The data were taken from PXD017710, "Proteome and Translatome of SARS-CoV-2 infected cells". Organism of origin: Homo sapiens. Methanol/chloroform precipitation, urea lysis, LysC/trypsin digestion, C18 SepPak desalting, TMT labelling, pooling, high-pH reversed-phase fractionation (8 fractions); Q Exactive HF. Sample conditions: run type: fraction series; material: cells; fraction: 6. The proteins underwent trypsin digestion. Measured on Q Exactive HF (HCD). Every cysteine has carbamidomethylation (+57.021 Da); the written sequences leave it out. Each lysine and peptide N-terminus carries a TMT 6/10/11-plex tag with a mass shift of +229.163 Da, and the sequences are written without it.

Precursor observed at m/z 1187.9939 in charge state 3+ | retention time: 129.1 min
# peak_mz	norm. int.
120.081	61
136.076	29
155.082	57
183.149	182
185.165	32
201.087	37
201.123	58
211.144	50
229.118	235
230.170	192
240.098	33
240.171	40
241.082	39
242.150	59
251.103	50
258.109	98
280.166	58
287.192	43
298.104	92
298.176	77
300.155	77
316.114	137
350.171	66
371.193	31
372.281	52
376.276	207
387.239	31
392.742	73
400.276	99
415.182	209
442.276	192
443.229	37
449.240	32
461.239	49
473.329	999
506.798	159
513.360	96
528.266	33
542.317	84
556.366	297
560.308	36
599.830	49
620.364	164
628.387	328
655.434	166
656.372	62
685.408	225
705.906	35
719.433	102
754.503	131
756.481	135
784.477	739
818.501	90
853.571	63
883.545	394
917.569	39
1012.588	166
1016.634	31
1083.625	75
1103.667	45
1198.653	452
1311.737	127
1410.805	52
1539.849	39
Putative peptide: GLIDGVVEADLVEALQEFGPISYVVVM[Oxidation]PK, probability 0.99
PTMs: oxidation on M27 | Calculated mass: 3560.9458 Da | Neutral mass: 3560.960 Da | Stretches of unproven order: A14-Y23
Matched peaks:
| m/z | ion |
|---|---|
| 473.329 | y2 |
| 784.477 | b6 |
| 1198.653 | b10 |
| 883.545 | b7 |
| 628.387 | b4 |
| 556.366 | y3-CH4SO |
| 229.118 | int. ID |
| 685.408 | b5 |
| 415.182 | int. VEAD |
| 376.276 | y1 |
| 230.170 | whole tag |
| 183.149 | int. PI-CO |
| 655.434 | y4-CH4SO |
| 1012.588 | b8 |
| 620.364 | y3 |
| 316.114 | int. EAD |
| 756.481 | a6 |
| 754.503 | y5-CH4SO |
| 1311.737 | b11 |
| 719.433 | y4 |
| 400.276 | b2 |
| 258.109 | int. QE |
| 513.360 | b3 |
| 298.104 | int. EAD-H2O |
| 818.501 | y5 |
| 300.155 | int. VEA |
| 298.176 | int. PIS |
| 1083.625 | b9 |
| 350.171 | int. SYV |
| 853.571 | y6-CH4SO |
| 120.081 | F immonium |
| 242.150 | int. LQ |
| 201.123 | int. IS |
| 280.166 | int. PIS-H2O |
| 155.082 | int. GP |
| 1410.805 | b12 |
| 372.281 | a2 |
| 211.144 | int. PI |
| 251.103 | int. SY |
| 461.239 | int. PISY |
| 1103.667 | y8-CH4SO |
| 287.192 | b1 |
| 917.569 | y6 |
| 1539.849 | b13 |
| 443.229 | int. VVM[Oxidation]P |
| 201.087 | int. EA |
| 560.308 | int. PISYV |
| 240.098 | int. QE-H2O |
| 449.240 | int. SYVV |
| 1016.634 | y7-CH4SO |
| 371.193 | int. LQE |
| 136.076 | Y immonium |